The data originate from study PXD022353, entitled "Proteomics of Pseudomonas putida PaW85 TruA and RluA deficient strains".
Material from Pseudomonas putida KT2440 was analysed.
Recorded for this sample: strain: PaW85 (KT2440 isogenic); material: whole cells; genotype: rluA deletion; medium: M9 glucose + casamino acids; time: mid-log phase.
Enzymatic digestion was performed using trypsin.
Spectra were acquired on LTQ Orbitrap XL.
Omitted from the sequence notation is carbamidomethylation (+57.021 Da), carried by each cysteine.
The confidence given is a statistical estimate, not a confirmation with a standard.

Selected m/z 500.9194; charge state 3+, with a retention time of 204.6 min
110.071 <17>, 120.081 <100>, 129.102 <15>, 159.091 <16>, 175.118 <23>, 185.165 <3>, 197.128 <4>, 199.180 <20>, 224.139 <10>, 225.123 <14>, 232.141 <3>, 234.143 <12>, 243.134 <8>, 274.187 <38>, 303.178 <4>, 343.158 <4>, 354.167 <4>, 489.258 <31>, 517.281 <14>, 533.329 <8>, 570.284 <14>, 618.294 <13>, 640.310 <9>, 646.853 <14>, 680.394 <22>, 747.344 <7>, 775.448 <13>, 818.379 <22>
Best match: NDLQVIAEEWAGR, strong / NDIQVIAEEWAGR, very weak
These differ only by I and L, which have the same mass.
Mods: none
Mass error: -0.3 ppm
Bond coverage: 9 of 12
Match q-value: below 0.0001
Protein: Amino acid transporter, periplasmic amino acid-binding protein (PP_3558, Q88H07)
Precursor neutral mass: 1499.736 Da
Assigned peaks (best match):
110.071 <17> "?", 120.081 <100> "?", 129.102 <15> "?", 159.091 <16> "immonium W", 175.118 <23> "y1", 185.165 <3> "?", 197.128 <4> "?", 199.180 <20> "?", 224.139 <10> "?", 225.123 <14> "?", 232.141 <3> "y2", 234.143 <12> "?", 243.134 <8> "?", 274.187 <38> "?", 303.178 <4> "y3", 343.158 <4> "b3", 354.167 <4> "?", 489.258 <31> "y4", 517.281 <14> "?", 533.329 <8> "?", 570.284 <14> "b5", 618.294 <13> "y5", 640.310 <9> "?", 646.853 <14> "?", 680.394 <22> "?", 747.344 <7> "y6", 775.448 <13> "?", 818.379 <22> "y7"